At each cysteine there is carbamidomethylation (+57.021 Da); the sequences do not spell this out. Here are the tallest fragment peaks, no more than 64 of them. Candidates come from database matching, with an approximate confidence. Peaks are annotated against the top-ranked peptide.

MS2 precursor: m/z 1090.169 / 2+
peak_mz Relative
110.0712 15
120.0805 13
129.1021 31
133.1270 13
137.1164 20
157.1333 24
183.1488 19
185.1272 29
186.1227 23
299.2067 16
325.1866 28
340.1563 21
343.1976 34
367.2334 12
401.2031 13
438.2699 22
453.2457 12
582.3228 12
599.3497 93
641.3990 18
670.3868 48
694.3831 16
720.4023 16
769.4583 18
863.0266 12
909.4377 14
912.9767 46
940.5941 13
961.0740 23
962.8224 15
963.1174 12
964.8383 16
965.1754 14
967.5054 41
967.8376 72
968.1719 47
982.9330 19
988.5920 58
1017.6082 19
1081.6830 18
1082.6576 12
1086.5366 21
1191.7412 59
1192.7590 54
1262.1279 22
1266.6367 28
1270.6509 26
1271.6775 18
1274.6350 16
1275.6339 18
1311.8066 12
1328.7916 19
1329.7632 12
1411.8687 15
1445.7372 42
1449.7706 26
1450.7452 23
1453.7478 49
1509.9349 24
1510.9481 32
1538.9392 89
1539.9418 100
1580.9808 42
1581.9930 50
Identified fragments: y5 599.35, y6 +A 670.39, y7 +V 769.46, y11 1191.74, y12 +H 1328.79, y14 +PL 1538.94, b2 +AL 185.13, b4 +AS 343.20, b7 +LGK 641.40, b10 +PLH 988.59, b13 +PLL 1311.81, b15 +VV 1509.93, b16 +A 1580.98, y1-H2O 129.10, y5-NH3 582.32, b4-H2O 325.19, b5-H2O 438.27, a2 157.13, int. LGK 299.21, int. VVAP 367.23, int. PNQL 453.25, Imm-H 110.07, b15 iso1 1510.95, y14 iso1 1539.94, b16 iso1 1581.99
Sequences that fit:
- ALASLGKPLHPLLVVAPNQLK, 90%
Chemical formula: C102H175N27O25 | Calculated monoisotopic mass: 2178.3252 Da | Cleavages seen: 9 of 20 | Observed mass: 2178.323 Da | Stretches of unproven order: A1-L2, A3-S4, L5-K7, P8-L9, P11-L13, P17-K21

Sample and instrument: Organism of origin: Homo sapiens. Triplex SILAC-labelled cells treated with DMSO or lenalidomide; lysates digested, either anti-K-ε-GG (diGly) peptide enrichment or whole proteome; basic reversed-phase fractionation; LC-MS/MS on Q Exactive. Digestion was done with trypsin. Fragmentation method: HCD.